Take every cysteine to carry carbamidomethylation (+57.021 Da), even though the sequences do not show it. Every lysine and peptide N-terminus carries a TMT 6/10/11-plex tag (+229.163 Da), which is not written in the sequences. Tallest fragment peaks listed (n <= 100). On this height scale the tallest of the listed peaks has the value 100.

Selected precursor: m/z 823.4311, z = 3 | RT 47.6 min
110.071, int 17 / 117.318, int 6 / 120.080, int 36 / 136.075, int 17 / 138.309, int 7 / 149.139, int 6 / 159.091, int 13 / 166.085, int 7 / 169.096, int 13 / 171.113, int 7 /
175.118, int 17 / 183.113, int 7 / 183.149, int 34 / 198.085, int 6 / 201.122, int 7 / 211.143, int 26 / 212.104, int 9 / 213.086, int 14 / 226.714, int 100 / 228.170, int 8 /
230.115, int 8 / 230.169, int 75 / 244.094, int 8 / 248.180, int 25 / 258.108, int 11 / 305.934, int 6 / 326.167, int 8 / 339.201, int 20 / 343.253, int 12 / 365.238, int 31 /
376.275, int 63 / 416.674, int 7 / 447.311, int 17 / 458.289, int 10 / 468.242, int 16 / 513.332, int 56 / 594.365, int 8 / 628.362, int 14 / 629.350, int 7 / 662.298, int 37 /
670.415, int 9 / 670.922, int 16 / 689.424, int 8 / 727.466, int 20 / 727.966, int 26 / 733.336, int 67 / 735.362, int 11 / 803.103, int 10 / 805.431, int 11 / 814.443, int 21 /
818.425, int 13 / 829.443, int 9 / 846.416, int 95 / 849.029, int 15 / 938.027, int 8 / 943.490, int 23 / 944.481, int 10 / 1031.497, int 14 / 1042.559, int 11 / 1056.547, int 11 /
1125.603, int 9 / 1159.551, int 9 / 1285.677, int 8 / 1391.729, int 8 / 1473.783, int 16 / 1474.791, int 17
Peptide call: ADMDALPLQELVEWDHK, high, 99%
Modifications: only the fixed ones
Formula: C105[13C]8H176N24[15N]2O33S
Mass error: -4.4 ppm
Observed mass: 2467.271 Da
Peak annotations:
- H immonium, 110.071
- W immonium, 159.091
- intact tag, 230.169
- int PLQ, 339.201
- y_1, 376.275
- int PLQE, 468.242
- y_2, 513.332
- y_3, 628.362
- b_4, 662.298
- b_5, 733.336
- y_4, 814.443
- a_6, 818.425
- b_6, 846.416
- b_7, 943.490
- b_7 iso1, 944.481
- y_6, 1042.559
- b_8, 1056.547

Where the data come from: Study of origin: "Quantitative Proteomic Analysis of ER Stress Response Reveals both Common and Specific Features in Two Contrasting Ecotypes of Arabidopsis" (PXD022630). The sample material stems from Arabidopsis thaliana. Recorded for this sample: material: whole seedlings. The protein sample was treated with trypsin for digestion. The instrument in this experiment was Q Exactive; ions were fragmented by HCD.